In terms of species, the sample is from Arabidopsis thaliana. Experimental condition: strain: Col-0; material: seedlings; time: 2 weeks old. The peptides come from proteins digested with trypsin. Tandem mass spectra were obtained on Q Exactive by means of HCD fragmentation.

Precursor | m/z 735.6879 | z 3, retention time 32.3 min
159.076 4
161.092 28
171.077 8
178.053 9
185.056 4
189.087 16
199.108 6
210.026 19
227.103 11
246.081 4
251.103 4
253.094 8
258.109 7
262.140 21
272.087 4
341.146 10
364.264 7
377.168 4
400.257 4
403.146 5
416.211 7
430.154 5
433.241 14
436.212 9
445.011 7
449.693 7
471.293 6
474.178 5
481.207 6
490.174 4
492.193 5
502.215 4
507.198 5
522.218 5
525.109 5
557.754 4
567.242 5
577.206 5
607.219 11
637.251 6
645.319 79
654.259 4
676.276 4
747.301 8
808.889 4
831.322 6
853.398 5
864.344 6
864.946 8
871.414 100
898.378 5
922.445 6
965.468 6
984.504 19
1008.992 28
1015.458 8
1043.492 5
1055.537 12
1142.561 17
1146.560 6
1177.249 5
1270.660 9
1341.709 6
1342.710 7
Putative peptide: TSSSDSAEVAKSALPEPDQSAK, probability 90%
PTMs: none; Precursor error: -1.2 ppm; Share of listed intensity explained: 64%; Order taken from the database: T1-S2, S4-V9, P15-E16, P17-D18, Q19-K22
Fragment matches:
159.076 4 internal-SA
161.092 28 a2
171.077 8 b2-H2O
178.053 9 ?
185.056 4 ?
189.087 16 b2
199.108 6 internal-PE-CO
210.026 19 ?
227.103 11 internal-PE
246.081 4 ?
251.103 4 ?
253.094 8 ?
258.109 7 b3-H2O
262.140 21 ?
272.087 4 ?
341.146 10 internal-PDQ
364.264 7 ?
377.168 4 ?
400.257 4 internal-KSAL
403.146 5 internal-DSAE
416.211 7 y4-NH3
430.154 5 ?
433.241 14 y4
436.212 9 y8^2
445.011 7 ?
449.693 7 ?
471.293 6 ?
474.178 5 ?
481.207 6 ?
490.174 4 ?
492.193 5 ?
502.215 4 ?
507.198 5 ?
522.218 5 ?
525.109 5 ?
557.754 4 ?
567.242 5 b12-NH3^2
577.206 5 ?
607.219 11 ?
637.251 6 ?
645.319 79 y6
654.259 4 ?
676.276 4 ?
747.301 8 ?
808.889 4 ?
831.322 6 ?
853.398 5 y8-H2O
864.344 6 b9
864.946 8 ?
871.414 100 y8
898.378 5 ?
922.445 6 ?
965.468 6 y19^2
984.504 19 y9
1008.992 28 y20^2
1015.458 8 ?
1043.492 5 y21-H2O^2
1055.537 12 y10
1142.561 17 y11
1146.560 6 ?
1177.249 5 ?
1270.660 9 y12
1341.709 6 y13
1342.710 7 y13 isotope